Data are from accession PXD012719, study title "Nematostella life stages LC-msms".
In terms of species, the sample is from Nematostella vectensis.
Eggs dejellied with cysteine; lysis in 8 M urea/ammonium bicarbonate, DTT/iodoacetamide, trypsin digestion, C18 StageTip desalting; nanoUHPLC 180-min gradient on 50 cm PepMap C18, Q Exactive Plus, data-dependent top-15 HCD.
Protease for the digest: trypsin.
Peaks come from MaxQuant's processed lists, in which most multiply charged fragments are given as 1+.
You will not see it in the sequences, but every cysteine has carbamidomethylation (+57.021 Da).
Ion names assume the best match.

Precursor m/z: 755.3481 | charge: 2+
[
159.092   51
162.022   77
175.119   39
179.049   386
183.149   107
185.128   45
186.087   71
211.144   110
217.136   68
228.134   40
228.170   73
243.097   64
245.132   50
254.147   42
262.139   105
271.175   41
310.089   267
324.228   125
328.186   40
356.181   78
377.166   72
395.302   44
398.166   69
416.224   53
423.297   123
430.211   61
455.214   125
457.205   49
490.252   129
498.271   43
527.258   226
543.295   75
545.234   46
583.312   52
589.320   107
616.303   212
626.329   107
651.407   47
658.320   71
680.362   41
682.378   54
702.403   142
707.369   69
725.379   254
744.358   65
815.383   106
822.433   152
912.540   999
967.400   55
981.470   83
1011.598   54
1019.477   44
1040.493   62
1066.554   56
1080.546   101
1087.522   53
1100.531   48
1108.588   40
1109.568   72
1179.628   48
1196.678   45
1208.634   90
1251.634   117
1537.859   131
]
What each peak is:
| m/z | ion |
|---|---|
| 179.049 | y1 |
| 310.089 | y2 |
| 967.400 | y8 |
| 185.128 | b2 |
| 430.211 | b4 |
| 543.295 | b5 |
| 1087.522 | b10 |
Putative IDs:
- ALMNLPNADFIMC (90%)
Calculated monoisotopic mass: 1508.6826 Da; Precursor error: -0.6 ppm; Explained intensity: 14%; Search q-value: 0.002; Precursor neutral mass: 1508.682 Da; Order not fixed by the main ion series: A1-L2, M3-N4, P6-F10